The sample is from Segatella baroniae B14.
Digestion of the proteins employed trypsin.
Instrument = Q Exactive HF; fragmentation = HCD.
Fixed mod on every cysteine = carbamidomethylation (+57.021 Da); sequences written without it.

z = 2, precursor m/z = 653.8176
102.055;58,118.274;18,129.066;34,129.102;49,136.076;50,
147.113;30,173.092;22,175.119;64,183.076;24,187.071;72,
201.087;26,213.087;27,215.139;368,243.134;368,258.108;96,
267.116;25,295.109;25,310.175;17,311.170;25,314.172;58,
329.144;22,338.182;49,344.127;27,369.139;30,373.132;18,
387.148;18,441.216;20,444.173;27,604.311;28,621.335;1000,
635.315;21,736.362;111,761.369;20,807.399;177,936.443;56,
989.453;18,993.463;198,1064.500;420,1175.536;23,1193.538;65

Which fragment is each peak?
175.119 = y1; 338.182 = y2; 621.335 = y5; 736.362 = y6; 807.399 = y7; 936.443 = y8; 993.463 = y9; 1064.500 = y10; 1193.538 = y11; 243.134 = b2; 314.172 = b3; 604.311 = y5-NH3; 1175.536 = y11-H2O; 215.139 = a2; 129.066 = AG internal; 173.092 = EA-CO internal; 183.076 = EA-H2O internal; 187.071 = GE internal; 201.087 = EA internal; 213.087 = DP internal; 258.108 = EAG internal; 329.144 = AGEA internal; 373.132 = GEAD internal; 387.148 = EAGE internal; 102.055 = immonium E; 136.076 = immonium Y

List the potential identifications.
IEAGEADPSVYR
Reliability: 99%